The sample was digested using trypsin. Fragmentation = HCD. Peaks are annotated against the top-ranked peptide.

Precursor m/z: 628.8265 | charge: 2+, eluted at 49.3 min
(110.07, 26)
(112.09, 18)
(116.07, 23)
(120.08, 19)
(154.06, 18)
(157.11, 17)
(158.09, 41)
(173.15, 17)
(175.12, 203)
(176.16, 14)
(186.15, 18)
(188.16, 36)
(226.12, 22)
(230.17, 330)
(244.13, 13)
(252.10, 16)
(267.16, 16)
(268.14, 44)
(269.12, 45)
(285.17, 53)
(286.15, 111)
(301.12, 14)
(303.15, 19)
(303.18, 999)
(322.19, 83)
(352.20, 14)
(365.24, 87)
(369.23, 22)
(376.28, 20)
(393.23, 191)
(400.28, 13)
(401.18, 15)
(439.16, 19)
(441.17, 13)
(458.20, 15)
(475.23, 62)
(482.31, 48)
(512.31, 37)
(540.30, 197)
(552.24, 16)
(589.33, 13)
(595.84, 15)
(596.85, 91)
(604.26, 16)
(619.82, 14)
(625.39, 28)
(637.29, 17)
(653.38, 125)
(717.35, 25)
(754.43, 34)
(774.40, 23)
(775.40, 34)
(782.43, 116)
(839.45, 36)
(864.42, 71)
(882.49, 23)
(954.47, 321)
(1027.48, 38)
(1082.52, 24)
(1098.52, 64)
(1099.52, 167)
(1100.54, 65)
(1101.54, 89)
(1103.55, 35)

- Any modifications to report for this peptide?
  Yes, it carries a TMT 6/10/11-plex tag on the N-terminus.

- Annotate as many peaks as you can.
  175.12  y1 +R
303.18  y2 +Q
475.23  y4 +GD
604.26  y5 +E
717.35  y6 +L
864.42  y7 +F
393.23  b1 +(tmt)-Y
540.30  b2 +F
653.38  b3 +L
782.43  b4 +E
839.45  b5 +G
954.47  b6 +D
1082.52  b7 +Q
157.11  y1-H2O
158.09  y1-NH3
285.17  y2-H2O
286.15  y2-NH3
401.18  y3-NH3
458.20  y4-NH3
365.24  a1
512.31  a2
625.39  a3
754.43  a4
619.82  prec-H2O++
301.12  int GDQ
112.09  immonium R-NH3
120.08  immonium F
230.17  whole tag

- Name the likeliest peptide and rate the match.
  (tmt)-YFLEGDQR, probability 0.99

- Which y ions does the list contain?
  y1, y2, y4, y5, y6 and y7.

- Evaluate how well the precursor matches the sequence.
  Error in ppm: -1.2 (calculated m/z 628.8273).